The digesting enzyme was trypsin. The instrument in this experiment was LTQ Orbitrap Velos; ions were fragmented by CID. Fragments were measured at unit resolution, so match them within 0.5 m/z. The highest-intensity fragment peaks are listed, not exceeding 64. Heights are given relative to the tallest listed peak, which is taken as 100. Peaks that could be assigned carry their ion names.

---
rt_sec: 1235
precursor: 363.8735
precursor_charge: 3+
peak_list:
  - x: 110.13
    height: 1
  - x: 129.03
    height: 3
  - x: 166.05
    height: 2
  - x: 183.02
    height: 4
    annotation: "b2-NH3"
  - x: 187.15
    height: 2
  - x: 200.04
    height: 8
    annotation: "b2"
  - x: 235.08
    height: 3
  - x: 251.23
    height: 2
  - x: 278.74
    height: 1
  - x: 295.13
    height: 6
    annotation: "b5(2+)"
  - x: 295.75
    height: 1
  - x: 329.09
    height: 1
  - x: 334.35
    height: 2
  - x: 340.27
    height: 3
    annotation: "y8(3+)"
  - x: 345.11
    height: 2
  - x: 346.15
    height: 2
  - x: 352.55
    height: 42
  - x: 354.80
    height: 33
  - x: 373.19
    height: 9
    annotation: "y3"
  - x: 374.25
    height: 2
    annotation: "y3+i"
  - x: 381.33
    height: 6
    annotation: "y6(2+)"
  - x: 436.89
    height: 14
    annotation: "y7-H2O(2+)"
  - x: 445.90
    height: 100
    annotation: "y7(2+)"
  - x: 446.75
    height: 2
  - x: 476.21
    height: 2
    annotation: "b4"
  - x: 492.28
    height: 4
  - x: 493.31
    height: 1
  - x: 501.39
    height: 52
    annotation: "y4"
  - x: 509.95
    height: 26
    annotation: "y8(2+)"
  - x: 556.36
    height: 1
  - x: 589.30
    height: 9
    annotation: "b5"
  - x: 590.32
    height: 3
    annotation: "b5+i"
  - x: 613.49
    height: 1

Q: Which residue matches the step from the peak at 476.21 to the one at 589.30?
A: Here the gap is 113.09, a match for leucine or isoleucine (L/I) with its residue mass of 113.08.

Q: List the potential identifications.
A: AQEFLKPTR
Certainty: 0.99
Other candidates: nothing close

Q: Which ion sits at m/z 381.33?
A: The peak at m/z 381.33 is the ion y6(2+), which here means the last 6 residues (FLKPTR), charge 2+.

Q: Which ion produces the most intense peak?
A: That peak, m/z 445.90, is y7(2+): the last 7 residues (EFLKPTR), charge 2+.

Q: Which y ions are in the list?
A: y3, y4, y6, y7 and y8.

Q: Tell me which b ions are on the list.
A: b2, b4 and b5.